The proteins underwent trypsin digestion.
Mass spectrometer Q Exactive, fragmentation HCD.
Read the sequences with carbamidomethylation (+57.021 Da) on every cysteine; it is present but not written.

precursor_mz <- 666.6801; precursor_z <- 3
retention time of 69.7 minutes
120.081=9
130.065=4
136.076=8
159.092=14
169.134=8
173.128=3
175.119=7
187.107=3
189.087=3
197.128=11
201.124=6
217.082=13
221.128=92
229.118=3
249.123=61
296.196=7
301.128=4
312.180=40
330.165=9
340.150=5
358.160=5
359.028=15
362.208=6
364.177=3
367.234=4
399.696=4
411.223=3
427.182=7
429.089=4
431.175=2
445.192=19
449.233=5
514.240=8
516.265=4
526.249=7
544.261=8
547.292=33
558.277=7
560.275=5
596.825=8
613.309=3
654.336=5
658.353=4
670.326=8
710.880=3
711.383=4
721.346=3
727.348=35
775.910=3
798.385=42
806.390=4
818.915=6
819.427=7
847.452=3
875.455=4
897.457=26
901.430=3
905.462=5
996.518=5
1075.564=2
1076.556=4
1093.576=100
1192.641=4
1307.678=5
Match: TFISELDVPVVAGGVSDHR
Confidence: 99%
Molecular formula: C88H140N24O29
Bond coverage: 16 of 18
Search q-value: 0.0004
Fragment annotation:
1093.58	y11
221.13	a2
249.12	b2
798.39	y8
312.18	y2
727.35	y7
547.29	y11++
897.46	y9
445.19	int SELD
217.08	int SE
197.13	int VP
120.08	imm F
330.17	int ISE
670.33	y6
169.13	int VP-CO
514.24	y4
596.83	y12++
296.20	int VPV
175.12	y1
362.21	b3
201.12	int IS
818.92	y16++
996.52	y10
560.28	b5-H2O
449.23	b4
654.34	y13++
905.46	b8
1307.68	y13
340.15	int ELD-H2O
358.16	int ELD
1192.64	y12
875.46	y17++
367.23	int PVVA
399.70	y8++
711.38	y14++ M+1
1076.56	y11-NH3
806.39	b7
187.11	int VS
710.88	y14++
229.12	int LD
173.13	int IS-CO
411.22	int DVPV
364.18	y7++
189.09	int SE-CO
613.31	y5
1075.56	y11-H2O